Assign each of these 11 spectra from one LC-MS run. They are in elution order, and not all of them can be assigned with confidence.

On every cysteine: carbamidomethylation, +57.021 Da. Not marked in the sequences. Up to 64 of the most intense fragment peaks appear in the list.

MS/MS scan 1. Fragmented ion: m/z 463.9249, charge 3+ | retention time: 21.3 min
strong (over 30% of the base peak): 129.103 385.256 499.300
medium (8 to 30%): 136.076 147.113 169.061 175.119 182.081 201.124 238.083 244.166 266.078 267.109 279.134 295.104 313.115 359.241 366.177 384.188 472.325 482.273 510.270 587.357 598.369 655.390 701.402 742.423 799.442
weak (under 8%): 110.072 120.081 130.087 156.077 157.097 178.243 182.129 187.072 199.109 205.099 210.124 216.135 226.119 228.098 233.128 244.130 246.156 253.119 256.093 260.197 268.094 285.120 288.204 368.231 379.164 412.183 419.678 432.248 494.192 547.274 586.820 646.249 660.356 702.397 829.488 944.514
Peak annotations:
y1 175.119
y6 701.402
y4 472.325
y3 359.241
y5 587.357
y10²⁺ 586.820
y8 944.514
b2 216.135
y2 246.156
b2-NH3 199.109
y7 829.488
Proposed peptide: SKDIDKNDLLAR as its M+2 isotope, very likely, 90%
PTMs: none
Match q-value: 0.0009

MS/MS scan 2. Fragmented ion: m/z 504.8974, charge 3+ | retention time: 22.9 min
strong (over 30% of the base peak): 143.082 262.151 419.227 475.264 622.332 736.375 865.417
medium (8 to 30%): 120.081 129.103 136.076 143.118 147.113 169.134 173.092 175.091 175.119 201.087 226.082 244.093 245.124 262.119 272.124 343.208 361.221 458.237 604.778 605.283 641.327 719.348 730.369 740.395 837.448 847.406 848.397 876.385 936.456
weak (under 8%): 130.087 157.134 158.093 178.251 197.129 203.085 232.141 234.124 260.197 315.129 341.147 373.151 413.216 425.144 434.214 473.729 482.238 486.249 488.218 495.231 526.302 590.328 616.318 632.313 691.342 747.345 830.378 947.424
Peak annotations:
y1 175.119
y3 343.208
y10²⁺ iso1 605.283
y10²⁺ 604.778
y6 730.369
a2 175.091
b2 203.085
y7²⁺ 434.214
y5 616.318
y1-NH3 158.093
Proposed peptide: MATPDEHNCLPAR as its M+1 isotope, very likely, 90%
PTMs: only the fixed ones
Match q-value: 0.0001

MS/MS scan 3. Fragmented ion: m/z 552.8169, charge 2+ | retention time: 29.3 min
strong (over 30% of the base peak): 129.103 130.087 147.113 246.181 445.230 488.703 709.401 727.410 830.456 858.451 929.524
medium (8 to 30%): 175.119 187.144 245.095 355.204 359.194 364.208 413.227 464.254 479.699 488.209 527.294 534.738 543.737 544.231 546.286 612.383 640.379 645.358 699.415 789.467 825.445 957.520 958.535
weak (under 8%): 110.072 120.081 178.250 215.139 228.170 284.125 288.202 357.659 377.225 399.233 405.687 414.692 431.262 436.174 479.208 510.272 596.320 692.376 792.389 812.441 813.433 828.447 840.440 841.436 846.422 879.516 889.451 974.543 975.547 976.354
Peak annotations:
b8 858.451
b7 727.410
a8 830.456
y1 147.113
a9 929.524
y1-NH3 130.087
y1-H2O 129.103
b7-H2O 709.401
y2 246.181
b6 640.379
b5 527.294
b9 957.520
a6 612.383
a7 699.415
b7²⁺ 364.208
b7-H2O²⁺ 355.204
y4 464.254
b8-H2O iso1 841.436
b3 399.233
y2-H2O 228.170
b8-H2O 840.440
y3 377.225
b5-NH3 510.272
Proposed peptide: RLEAGISMVK as its M+1 isotope, near certain, 99%
PTMs: none
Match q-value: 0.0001
Protein's organism: Moorella thermoacetica

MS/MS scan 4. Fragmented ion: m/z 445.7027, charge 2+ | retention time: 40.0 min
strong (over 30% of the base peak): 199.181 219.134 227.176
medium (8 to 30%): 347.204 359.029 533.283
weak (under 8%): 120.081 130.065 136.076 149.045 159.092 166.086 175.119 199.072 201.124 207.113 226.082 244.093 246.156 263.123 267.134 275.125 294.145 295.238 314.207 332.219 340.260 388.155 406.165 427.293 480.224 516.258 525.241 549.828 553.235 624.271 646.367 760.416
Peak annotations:
y1 166.086
immonium F 120.081
b2 275.125
b3-H2O 388.155
b4 553.235
b5 624.271
b3 406.165
y2 267.134
a4 525.241
Proposed peptide: HHMFATF, likely, 70%

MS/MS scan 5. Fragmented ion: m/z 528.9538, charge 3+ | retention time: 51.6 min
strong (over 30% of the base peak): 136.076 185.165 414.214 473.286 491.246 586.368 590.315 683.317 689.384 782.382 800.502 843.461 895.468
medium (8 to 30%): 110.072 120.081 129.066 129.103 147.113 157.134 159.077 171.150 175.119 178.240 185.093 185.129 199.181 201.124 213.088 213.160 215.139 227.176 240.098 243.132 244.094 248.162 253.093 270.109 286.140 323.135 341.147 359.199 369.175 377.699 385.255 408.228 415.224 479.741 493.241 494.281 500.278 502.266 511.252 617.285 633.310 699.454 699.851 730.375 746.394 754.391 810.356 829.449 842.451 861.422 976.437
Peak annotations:
y5 590.315
b7 782.382
y6 689.384
y4 491.246
b3 414.214
b6 683.317
b8 895.468
immonium Y 136.076
y2 248.162
y1-H2O 129.103
immonium H 110.072
a7 754.391
y1 147.113
PGDV internal 369.175
PGD internal 270.109
Proposed peptide: YLHPGDVLVVNETK as its M+1 isotope, near certain, 99%
PTMs: none
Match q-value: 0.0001

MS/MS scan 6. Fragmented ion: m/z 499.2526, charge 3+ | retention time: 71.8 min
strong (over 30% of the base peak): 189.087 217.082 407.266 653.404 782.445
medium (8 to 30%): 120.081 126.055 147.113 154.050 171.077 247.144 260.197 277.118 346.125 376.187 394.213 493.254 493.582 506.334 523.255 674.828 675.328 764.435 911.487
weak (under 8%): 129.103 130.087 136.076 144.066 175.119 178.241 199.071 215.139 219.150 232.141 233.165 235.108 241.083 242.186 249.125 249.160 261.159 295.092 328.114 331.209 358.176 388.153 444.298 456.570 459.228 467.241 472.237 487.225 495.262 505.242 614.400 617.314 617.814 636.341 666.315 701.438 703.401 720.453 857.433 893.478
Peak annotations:
a2 189.087
b2 217.082
prec-NH3³⁺ 493.582
prec-H2O³⁺ 493.254
y3 331.209
y1 175.119
y4 444.298
b2-H2O 199.071
y7 701.438
y2 232.141
y6 614.400
Proposed peptide: ESAAVAVESGLIVGR and a calcium ion in place of two protons (+37.947 Da), position not fixed by the fragments, long shot, 25%

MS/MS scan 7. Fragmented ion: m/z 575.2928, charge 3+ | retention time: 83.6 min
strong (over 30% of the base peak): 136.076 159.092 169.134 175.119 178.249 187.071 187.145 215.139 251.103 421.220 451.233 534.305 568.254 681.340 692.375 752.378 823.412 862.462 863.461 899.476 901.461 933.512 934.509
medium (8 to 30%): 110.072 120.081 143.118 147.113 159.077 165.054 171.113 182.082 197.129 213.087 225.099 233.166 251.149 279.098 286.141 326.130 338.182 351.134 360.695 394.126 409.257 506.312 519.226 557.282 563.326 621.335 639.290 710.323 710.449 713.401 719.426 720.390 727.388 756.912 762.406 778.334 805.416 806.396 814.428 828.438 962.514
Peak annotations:
b7 752.378
PVSHI internal 534.305
PVSH internal 421.220
y7 901.461
immonium W 159.092
b8 823.412
b6 681.340
immonium Y 136.076
b5 568.254
y7²⁺ 451.233
immonium H 110.072
SHI internal 338.182
y1 182.082
b3 326.130
Proposed peptide: MGHIELAAPVSHIWY, very likely, 90%
PTMs: none
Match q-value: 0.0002
Peptide ends: one end was not made by the enzyme

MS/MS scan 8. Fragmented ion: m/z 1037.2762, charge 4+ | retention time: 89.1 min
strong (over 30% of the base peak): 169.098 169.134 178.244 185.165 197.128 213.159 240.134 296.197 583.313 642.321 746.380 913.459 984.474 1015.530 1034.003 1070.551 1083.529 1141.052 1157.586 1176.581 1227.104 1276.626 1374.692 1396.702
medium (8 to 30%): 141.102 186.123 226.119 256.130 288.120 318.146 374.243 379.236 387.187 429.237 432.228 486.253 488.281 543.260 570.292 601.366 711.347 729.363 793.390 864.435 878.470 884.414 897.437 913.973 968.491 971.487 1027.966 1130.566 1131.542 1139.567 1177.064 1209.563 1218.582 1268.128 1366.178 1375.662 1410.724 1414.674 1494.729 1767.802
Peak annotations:
PV internal 197.128
y24²⁺ 1374.692
PV-CO internal 169.134
y21²⁺ 1227.104
y8 1015.530
b11 1157.586
b10 1070.551
a2 185.165
b3-H2O 296.197
y22²⁺ 1276.626
b14 1396.702
y20²⁺ 1176.581
PA internal 169.098
b2 213.159
y16²⁺ 984.474
y19²⁺ 1141.052
y17²⁺ 1034.003
PAA internal 240.134
b7 746.380
y18²⁺ 1083.529
PYGPQV internal 642.321
b9 971.487
PQ internal 226.119
y14 1767.802
SPA internal 256.130
y14²⁺ 884.414
b4 429.237
b11-H2O 1139.567
y9 1130.566
y4 488.281
y24-NH3²⁺ 1366.178
VTAD internal 387.187
y11 1414.674
PYGPQ internal 543.260
PA-CO internal 141.102
y7 878.470
y22-NH3²⁺ 1268.128
y5 601.366
TAD internal 288.120
y21-NH3²⁺ 1218.582
PYG internal 318.146
y3 374.243
Proposed peptide: LVTDPYGPQVSPAAPVVTADVVTVSHEHFDHNYLNNIK as its M+2 isotope, near certain, 99%
PTMs: none
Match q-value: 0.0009

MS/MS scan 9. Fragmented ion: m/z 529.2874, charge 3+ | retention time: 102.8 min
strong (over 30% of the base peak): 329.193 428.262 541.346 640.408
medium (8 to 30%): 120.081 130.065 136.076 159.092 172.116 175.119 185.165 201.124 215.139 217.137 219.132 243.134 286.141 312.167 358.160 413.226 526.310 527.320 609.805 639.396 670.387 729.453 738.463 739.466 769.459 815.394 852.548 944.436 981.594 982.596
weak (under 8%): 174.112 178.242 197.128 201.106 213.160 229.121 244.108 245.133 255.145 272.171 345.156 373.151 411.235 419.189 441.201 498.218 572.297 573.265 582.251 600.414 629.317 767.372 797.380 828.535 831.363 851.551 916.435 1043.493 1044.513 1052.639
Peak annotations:
y4 428.262
y5 541.346
y3 329.193
y6 640.408
immonium W 159.092
y1 175.119
y7 769.459
a2 215.139
b3 358.160
b8 944.436
y3-NH3 312.167
VI-CO internal 185.165
b2 243.134
b7 815.394
VI internal 213.160
GW internal 244.108
y2-NH3 255.145
y4-NH3 411.235
y2 272.171
b9 1043.493
b6 629.317
a8 916.435
b5 572.297
GWE internal 373.151
TGW internal 345.156
b7-H2O 797.380
Proposed peptide: LEDLTGWEVIVGPR as its M+2 isotope, near certain, 99%
PTMs: none
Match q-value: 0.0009

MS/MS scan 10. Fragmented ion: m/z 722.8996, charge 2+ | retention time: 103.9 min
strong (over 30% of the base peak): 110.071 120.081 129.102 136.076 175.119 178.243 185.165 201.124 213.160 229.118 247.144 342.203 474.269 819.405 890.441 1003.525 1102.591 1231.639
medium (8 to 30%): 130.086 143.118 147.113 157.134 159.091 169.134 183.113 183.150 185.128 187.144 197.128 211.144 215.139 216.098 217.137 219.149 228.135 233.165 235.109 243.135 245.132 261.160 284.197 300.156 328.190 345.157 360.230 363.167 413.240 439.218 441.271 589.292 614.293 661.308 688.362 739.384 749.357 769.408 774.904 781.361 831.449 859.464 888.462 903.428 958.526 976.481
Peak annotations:
y8 890.441
y9 1003.525
a2 185.165
b3 342.203
b2 213.160
y1 175.119
y7 819.405
y11 1231.639
y4 474.269
y10 1102.591
y6 688.362
DLA internal 300.156
b4 441.271
y5 589.292
VEV internal 328.190
VLA internal 284.197
EVLA internal 413.240
Proposed peptide: IVEVLAMVDLADR as its M+1 isotope, near certain, 99%
PTMs: none
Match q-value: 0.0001

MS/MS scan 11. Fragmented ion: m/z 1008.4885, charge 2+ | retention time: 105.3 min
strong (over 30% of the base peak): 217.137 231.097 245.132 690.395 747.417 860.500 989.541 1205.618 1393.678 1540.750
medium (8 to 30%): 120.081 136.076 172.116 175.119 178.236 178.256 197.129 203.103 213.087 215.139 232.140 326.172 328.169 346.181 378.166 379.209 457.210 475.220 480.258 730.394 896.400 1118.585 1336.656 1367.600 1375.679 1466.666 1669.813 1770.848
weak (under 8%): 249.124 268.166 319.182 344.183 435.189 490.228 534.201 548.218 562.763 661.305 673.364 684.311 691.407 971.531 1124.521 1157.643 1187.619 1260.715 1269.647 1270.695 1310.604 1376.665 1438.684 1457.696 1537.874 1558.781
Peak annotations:
y13 1393.678
y7 747.417
y11 1205.618
a2 217.137
y14 1540.750
y8 860.500
y9 989.541
y6 690.395
b2 245.132
TE internal 231.097
y10 1118.585
y12 1336.656
y3 379.209
y4 480.258
TEF internal 378.166
b3 346.181
b3-H2O 328.169
y1 175.119
ITE-H2O internal 326.172
y2 232.140
y16 1770.848
IT internal 215.139
b4-H2O 457.210
TE-H2O internal 213.087
y7-NH3 730.394
TE-CO internal 203.103
b4 475.220
IT-H2O internal 197.129
y13-H2O 1375.679
immonium F 120.081
b6-H2O 661.305
TEFG internal 435.189
LGP internal 268.166
y9-H2O 971.531
y13-NH3 1376.665
ITE internal 344.183
y6-NH3 673.364
TF internal 249.124
Proposed peptide: MITEFGMSEELGPLTFGR as its M+1 isotope, near certain, 99%
PTMs: none
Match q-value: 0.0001

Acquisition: The sample was prepared from Moorella thermoacetica ATCC 39073. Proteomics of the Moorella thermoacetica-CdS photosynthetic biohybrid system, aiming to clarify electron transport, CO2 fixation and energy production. Experimental condition: strain: ATCC 39073. Cleaved with trypsin. Run on Orbitrap Fusion Lumos, fragmented with HCD.